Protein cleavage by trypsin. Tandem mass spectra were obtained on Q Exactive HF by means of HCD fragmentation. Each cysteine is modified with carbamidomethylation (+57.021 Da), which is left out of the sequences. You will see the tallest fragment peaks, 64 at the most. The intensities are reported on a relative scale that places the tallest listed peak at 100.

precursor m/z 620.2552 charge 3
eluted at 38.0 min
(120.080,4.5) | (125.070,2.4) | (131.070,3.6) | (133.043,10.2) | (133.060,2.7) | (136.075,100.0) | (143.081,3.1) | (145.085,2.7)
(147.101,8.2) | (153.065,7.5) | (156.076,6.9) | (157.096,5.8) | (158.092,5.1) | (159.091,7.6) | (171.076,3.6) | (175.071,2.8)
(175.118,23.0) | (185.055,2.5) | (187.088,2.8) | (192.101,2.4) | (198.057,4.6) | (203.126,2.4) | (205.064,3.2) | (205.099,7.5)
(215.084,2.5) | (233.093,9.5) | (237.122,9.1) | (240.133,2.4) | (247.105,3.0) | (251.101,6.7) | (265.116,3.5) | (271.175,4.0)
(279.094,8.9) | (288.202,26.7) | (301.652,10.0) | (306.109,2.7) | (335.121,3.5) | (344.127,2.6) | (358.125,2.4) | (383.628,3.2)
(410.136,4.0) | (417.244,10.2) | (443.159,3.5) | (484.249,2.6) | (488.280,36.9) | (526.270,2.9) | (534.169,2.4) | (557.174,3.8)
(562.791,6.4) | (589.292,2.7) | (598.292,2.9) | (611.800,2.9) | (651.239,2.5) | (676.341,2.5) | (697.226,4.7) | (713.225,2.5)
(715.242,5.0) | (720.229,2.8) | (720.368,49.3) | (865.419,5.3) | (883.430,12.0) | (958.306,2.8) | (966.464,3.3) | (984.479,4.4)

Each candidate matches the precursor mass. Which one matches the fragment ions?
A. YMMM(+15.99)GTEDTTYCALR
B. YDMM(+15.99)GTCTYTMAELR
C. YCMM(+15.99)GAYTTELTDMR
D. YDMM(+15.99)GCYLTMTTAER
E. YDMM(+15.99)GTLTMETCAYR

B, sequence YDMM(+15.99)GTCTYTMAELR. b and y ions matched: 2 for A, 11 for B, 3 for C, 4 for D and 5 for E.

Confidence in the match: 95%
Annotated peaks: 175.118 y_1, 288.202 y_2, 417.244 y_3, 488.280 y_4, 720.368 y_6, 883.430 y_7, 984.479 y_8, 279.094 b_2, 410.136 b_3, 557.174 b_4, 715.242 b_6, 158.092 y_1-17, 271.175 y_2-17, 301.652 y_5-17^2, 865.419 y_7-18, 966.464 y_8-18, 651.239 b_6-64, 697.226 b_6-18, 958.306 b_8-18, 251.101 a_2, 205.064 int. M(+15.99)G, 205.099 int. TM-28, 215.084 int. TM-18, 233.093 int. TM, 237.122 int. TY-28, 247.105 int. TY-18, 265.116 int. TY, 306.109 int. M(+15.99)GT, 133.043 Imm-C(cam), 136.075 Imm-Y